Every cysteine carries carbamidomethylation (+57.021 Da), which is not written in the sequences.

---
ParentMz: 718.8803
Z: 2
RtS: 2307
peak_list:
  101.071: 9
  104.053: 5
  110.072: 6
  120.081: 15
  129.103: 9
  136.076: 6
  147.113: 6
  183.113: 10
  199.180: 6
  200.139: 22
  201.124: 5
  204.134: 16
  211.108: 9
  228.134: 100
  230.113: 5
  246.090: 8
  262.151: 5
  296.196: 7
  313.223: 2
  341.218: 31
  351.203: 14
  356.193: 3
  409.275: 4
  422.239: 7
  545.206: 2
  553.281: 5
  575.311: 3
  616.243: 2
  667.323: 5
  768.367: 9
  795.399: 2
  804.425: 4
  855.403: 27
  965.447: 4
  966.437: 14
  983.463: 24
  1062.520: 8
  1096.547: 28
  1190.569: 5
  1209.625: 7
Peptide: LNILQSTNMAFGK
Est. probability: 99%
Modified residues: none
Molecular formula: C63H105N17O19S
Monoisotopic mass: 1435.7493 Da
Mass error: -2.3 ppm
Matched intensity: 82%
Protein match: Replication factor C subunit 5 (RFC5, P40937)
Protein positions: 217-229
Fragment ions: b2 = 228.134, b3 = 341.218, y10 = 1096.547, y8 = 855.403, y9 = 983.463, a2 = 200.139, y2 = 204.134, F immonium = 120.081, y9-NH3 = 966.437, y3 = 351.203, Q immonium = 101.071, y1-H2O = 129.103, y7 = 768.367, b2-NH3 = 211.108, internal NM = 246.090, y4 = 422.239, y11 = 1209.625, y1 = 147.113, M immonium = 104.053, y6 = 667.323, y5 = 553.281, y9-H2O = 965.447, a3 = 313.223

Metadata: The material is from Homo sapiens. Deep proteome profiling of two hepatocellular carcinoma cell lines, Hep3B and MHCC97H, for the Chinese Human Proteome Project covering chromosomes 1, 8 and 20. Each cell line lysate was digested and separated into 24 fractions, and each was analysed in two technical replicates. Sample details: run type: fraction series; strain: Hep3B; material: cells; health: hepatocellular carcinoma; method: Q Exactive, data-dependent LC-MS/MS; fraction: fraction 18. The peptide ions were fragmented by HCD.